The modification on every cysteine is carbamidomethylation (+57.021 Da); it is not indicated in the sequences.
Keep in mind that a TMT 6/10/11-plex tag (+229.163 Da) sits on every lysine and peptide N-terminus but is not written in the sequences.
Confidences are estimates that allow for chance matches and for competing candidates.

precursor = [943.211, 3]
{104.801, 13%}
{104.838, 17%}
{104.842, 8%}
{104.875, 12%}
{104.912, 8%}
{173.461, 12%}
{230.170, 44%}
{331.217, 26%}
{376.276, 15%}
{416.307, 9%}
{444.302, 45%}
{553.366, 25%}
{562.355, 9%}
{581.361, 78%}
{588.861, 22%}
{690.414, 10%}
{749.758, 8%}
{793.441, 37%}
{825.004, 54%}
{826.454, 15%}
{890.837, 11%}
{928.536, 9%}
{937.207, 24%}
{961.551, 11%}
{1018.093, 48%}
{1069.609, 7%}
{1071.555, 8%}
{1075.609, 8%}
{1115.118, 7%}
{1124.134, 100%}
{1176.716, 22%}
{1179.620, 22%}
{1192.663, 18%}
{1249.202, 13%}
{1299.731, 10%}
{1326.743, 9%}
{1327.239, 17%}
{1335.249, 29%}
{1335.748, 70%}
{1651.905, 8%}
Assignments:
376.28 → y1 +K
562.36 → y2 +W
690.41 → y3 +Q
1176.72 → y5 +KE
588.86 → y5^2
825.00 → y7^2 +KD
961.55 → y10^2 +GTD
1018.09 → y11^2 +L
1075.61 → y12^2 +D
1124.13 → y13^2 +P
749.76 → y13^3
1192.66 → y14^2 +H
1249.20 → y15^2 +L
331.22 → b1 +T
444.30 → b2 +L
581.36 → b3 +H
793.44 → b5 +PD
1179.62 → b9
1651.91 → b11 +KD
826.45 → b11^2
1069.61 → b13^2 +KE
416.31 → a2
553.37 → a3
937.21 → precursor-H2O^3
230.17 → tag ion
ID: TLHPDLGTDKDKEQWK
Match probability: 0.99
Not ruled out: none
Molecular formula: C116[13C]16H211N27[15N]4O36
Theoretical neutral mass: 2826.6051 Da
Explained intensity: 74%
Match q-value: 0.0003
Neutral mass: 2826.611 Da

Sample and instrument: Taxonomy: Homo sapiens. The sample: material: sperm from semen; clinical group: normal. Protein cleavage by trypsin. The mass spectrometer used was Orbitrap Fusion, with HCD as the fragmentation method.